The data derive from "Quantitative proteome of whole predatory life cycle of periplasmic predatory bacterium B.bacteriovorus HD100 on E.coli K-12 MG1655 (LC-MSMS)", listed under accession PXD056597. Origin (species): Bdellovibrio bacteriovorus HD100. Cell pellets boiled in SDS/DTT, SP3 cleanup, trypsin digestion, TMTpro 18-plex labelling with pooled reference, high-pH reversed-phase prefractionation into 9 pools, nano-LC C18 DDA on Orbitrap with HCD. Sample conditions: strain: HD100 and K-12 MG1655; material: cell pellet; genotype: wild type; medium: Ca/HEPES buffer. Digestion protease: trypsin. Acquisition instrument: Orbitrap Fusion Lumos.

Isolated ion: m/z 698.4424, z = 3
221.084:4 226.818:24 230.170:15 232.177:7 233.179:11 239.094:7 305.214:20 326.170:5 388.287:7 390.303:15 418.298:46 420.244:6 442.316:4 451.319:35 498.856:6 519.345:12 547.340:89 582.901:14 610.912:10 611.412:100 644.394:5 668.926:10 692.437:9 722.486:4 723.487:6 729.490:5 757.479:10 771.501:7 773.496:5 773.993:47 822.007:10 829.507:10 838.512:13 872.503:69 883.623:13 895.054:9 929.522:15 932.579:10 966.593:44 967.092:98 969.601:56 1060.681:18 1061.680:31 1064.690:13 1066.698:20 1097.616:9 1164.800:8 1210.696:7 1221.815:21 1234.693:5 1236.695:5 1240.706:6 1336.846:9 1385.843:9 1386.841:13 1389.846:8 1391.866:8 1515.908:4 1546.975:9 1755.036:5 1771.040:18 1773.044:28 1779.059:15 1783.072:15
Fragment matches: 451.319: y1, 883.623: y2, 442.316: y2^2, 498.856: y3^2, 1164.800: y5, 582.901: y5^2, 1221.815: y6, 611.412: y6^2, 1336.846: y7, 668.926: y7^2, 1546.975: y9, 773.993: y9^2, 838.512: y10^2, 418.298: b1, 547.340: b2, 644.394: b3, 757.479: b4, 872.503: b5, 929.522: b6, 1097.616: b8, 1210.696: b9, 822.007: b10^2, 829.507: y10-H2O^2, 390.303: a1, 519.345: a2, 692.437: precursor-H2O^3, 326.170: int. PLD, 305.214: intact tag
Proposed peptide: (tmtpro)-LEPLDGPALK(tmtpro)K(tmtpro) (75%) / (tmtpro)-LEPLDGPAIK(tmtpro)K(tmtpro) (20%)
I/L variants: identical fragment masses.
Neutral mass: 2092.305 Da